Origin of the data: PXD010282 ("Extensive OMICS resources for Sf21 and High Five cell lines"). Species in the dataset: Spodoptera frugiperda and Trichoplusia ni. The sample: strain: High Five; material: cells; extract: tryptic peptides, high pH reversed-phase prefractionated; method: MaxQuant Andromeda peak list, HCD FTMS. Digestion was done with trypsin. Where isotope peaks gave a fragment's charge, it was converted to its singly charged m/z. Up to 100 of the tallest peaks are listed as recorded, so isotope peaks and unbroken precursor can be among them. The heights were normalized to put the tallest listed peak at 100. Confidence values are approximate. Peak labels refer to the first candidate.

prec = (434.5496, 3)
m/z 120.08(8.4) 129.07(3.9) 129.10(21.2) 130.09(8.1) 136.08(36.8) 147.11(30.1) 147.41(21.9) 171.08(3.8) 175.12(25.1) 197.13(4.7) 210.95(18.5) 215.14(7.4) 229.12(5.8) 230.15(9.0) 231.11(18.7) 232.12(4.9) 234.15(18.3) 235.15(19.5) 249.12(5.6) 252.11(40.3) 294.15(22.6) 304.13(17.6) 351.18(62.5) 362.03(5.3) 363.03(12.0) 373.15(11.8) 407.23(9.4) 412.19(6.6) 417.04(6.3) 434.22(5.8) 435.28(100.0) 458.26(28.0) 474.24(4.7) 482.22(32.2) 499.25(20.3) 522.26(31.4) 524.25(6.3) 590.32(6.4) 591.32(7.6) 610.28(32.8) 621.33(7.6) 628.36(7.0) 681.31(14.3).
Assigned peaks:
147.11  y1+ +K
294.15  y2+ +M(ox)
407.23  y3+ +I
522.26  y4+ +D
621.33  y5+ +V
252.11  b2+ +NH
351.18  b3+ +V
482.22  b4+ +M
610.28  b5+ +Q
681.31  b6+ +A
129.10  y1-H2O+
130.09  y1-NH3+
230.15  y2-CH4SO+
458.26  y4-CH4SO+
628.36  y6-CH4SO+
229.12  internal DI
Sequences that fit:
#1 NHVMQAVDIM(ox)K: firm
Modified residues: oxidation on M10
Molecular formula: C54H92N16O17S2
Calculated mass: 1300.6268 Da
Intensity explained: 47%
Bonds covered: 9 of 10
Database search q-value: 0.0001
Protein match: Piwi-like protein Ago3 (LOC113491833, A0A7E5V964)
Position in protein: 553-563
Neutral mass: 1300.627 Da